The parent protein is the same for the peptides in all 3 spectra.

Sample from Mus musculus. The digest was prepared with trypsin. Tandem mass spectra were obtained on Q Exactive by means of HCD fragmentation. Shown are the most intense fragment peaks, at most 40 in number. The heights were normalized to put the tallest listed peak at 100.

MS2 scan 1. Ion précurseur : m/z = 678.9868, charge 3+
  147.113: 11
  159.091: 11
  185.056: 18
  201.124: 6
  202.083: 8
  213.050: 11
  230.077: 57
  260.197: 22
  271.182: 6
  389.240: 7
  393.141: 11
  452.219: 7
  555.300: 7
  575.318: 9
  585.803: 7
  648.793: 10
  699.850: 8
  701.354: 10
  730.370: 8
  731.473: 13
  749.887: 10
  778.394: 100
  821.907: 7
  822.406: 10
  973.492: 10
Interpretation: DNYSPGWK(gg)FNHWELK [secure, 99%]
Fragment ions: 147.113 is y1 +K, 260.197 is y2 +L, 389.240 is y3 +E, 575.318 is y4 +W, 973.492 is y7 +FNH, 701.354 is y9++ +WK(gg), 778.394 is y11++ +PG, 821.907 is y12++ +S, 230.077 is b2 +DN, 393.141 is b3 +Y, 213.050 is b2-NH3, 202.083 is a2, 730.370 is int PGWK(gg)F, 159.091 is imm W, 822.406 is y12++ iso1

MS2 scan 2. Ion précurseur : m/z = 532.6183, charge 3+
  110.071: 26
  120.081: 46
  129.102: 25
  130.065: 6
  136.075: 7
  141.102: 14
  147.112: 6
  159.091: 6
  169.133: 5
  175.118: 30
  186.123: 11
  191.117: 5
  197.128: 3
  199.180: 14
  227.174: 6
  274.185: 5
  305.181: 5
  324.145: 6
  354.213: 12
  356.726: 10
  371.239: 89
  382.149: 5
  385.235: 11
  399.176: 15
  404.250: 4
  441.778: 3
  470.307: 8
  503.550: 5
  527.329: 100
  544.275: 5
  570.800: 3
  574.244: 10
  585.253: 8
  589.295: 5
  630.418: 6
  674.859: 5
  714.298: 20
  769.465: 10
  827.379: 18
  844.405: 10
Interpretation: FNHWELK(gg)GVPVR [secure, 99%]
Fragment ions: 175.118 is y1 +R, 274.185 is y2 +V, 371.239 is y3 +P, 186.123 is y3++, 470.307 is y4 +V, 527.329 is y5 +G, 769.465 is y6 +K(gg), 385.235 is y6++, 441.778 is y7++ +L, 399.176 is b3 +FNH, 585.253 is b4 +W, 714.298 is b5 +E, 827.379 is b6 +L, 354.213 is y3-NH3, 382.149 is b3-NH3, 169.133 is int VP-CO, 197.128 is int VP, 324.145 is int HW, 110.071 is imm H, 120.081 is imm F, 159.091 is imm W

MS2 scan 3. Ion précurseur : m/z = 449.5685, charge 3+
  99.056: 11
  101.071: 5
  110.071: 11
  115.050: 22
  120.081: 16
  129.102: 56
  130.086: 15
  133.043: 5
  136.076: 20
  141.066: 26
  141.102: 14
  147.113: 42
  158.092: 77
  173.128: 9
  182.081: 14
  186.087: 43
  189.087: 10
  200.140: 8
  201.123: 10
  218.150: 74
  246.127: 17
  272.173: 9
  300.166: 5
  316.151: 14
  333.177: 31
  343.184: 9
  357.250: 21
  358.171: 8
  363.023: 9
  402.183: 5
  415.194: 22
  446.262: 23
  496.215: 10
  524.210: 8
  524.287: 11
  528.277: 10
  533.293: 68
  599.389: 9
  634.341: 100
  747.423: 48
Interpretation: NADGK(gg)ITSLDAK [secure, 99%]
Fragment ions: 147.113 is y1 +K, 218.150 is y2 +A, 333.177 is y3 +D, 446.262 is y4 +L, 533.293 is y5 +S, 634.341 is y6 +T, 747.423 is y7 +I, 186.087 is b2 +NA, 129.102 is y1-H2O, 130.086 is y1-NH3, 200.140 is y2-H2O, 201.123 is y2-NH3, 316.151 is y3-NH3, 158.092 is a2, 189.087 is int TS, 272.173 is int GK(gg)-CO, 300.166 is int GK(gg), 415.194 is int DGK(gg), 528.277 is int DGK(gg)I

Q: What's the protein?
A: Bifunctional glutamate/proline--tRNA ligase (Eprs1, Q8CGC7).